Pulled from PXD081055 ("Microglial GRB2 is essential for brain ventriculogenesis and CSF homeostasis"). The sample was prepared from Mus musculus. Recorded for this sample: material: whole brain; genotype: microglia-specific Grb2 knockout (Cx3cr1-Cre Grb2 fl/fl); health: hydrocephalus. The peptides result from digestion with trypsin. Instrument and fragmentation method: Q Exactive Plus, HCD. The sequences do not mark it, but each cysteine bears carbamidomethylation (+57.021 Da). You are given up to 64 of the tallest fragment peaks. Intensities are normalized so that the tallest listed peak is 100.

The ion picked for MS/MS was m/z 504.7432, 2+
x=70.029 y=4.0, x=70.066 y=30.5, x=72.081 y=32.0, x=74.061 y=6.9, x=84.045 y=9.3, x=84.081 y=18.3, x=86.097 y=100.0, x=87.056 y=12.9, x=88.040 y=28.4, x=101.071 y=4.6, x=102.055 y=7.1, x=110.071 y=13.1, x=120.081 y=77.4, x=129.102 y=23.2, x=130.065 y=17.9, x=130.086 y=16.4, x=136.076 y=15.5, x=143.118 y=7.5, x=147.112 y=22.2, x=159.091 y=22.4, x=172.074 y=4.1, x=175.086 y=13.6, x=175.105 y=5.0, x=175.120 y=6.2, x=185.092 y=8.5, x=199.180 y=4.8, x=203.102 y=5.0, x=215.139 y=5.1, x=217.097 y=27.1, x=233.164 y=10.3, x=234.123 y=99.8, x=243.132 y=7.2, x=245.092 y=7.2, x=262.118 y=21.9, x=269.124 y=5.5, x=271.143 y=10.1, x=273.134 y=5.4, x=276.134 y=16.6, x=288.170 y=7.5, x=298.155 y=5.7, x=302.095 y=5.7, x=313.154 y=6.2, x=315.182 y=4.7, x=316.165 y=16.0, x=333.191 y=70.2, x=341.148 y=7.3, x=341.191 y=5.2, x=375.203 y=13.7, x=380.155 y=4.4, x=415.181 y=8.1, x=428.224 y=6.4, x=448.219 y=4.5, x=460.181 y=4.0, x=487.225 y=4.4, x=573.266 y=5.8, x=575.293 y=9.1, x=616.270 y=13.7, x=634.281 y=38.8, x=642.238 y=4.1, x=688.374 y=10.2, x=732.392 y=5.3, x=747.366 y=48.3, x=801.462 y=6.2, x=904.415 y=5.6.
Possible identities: {"NFLEGDWK": "confident"}
PTMs: none
Formula: C47H65N11O14
Monoisotopic mass: 1007.4712 Da
Precursor error: +0.6 ppm
Share of listed intensity explained: 67%
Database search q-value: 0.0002
Source protein: Endophilin-B2 (Sh3glb2, Q8R3V5)
Residues: 146-153
Taxon: Mus musculus
Precursor neutral mass: 1007.472 Da
Peak assignments: [(84.045, "imm E-18"), (84.081, "imm K-17"), (86.097, "imm L/I"), (87.056, "a1"), (88.040, "imm D"), (102.055, "imm E"), (120.081, "imm F"), (129.102, "y1-18"), (130.086, "y1-17"), (147.112, "y1"), (159.091, "imm W"), (215.139, "int. LE-28"), (234.123, "a2"), (243.132, "int. LE"), (245.092, "b2-17"), (262.118, "b2"), (302.095, "int. EGD"), (315.182, "y2-18"), (316.165, "y2-17"), (333.191, "y2"), (375.203, "b3"), (415.181, "int. LEGD"), (448.219, "y3"), (487.225, "y4-18"), (616.270, "y5-18"), (634.281, "y5"), (747.366, "y6")]